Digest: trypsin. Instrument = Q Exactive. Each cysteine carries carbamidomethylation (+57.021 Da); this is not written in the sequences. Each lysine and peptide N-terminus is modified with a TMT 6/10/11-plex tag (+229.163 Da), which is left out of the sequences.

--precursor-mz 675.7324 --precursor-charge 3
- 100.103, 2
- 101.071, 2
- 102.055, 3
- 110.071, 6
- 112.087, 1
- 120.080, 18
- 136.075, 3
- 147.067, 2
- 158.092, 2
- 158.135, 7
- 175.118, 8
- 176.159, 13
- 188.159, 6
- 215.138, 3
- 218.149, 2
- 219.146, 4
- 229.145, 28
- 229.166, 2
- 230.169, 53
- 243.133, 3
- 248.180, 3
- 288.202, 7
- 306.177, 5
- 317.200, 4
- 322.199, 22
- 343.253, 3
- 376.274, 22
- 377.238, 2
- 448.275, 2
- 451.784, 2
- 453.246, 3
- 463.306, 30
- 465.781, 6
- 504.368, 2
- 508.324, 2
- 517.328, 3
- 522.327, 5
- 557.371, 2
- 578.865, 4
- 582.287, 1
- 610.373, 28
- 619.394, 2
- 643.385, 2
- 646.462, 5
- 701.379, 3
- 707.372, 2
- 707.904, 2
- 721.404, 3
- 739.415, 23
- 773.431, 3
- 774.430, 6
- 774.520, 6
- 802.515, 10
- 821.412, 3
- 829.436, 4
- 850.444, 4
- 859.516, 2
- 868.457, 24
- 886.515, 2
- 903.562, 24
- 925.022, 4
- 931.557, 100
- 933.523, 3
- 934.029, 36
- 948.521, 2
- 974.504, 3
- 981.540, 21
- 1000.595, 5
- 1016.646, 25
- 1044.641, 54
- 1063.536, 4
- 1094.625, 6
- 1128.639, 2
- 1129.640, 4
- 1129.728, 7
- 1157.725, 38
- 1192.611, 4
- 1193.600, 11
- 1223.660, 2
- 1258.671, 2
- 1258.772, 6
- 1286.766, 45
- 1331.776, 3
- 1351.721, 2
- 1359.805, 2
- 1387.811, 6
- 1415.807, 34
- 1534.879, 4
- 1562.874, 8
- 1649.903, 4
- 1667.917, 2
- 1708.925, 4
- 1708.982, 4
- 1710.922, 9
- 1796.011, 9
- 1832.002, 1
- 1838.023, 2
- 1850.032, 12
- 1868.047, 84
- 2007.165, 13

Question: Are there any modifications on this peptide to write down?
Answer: None to report.

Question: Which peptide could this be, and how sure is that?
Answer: SKQEILEEFSK (prob. 99%)

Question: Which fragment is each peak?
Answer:
101.071	imm Q
102.055	imm E
120.080	imm F
215.138	internal EI-CO
230.169	intact tag
243.133	internal EI
317.200	b1
376.274	y1
463.306	y2
610.373	y3
646.462	a2
721.404	y4-H2O
739.415	y4
773.431	b9-NH3++
774.520	a3
802.515	b3
850.444	y5-H2O
868.457	y5
903.562	a4
931.557	b4
981.540	y6
1016.646	a5
1044.641	b5
1094.625	y7
1129.728	a6
1157.725	b6
1223.660	y8
1258.772	a7
1286.766	b7
1351.721	y9
1387.811	a8
1415.807	b8
1534.879	a9
1562.874	b9
1649.903	b10
1708.982	y10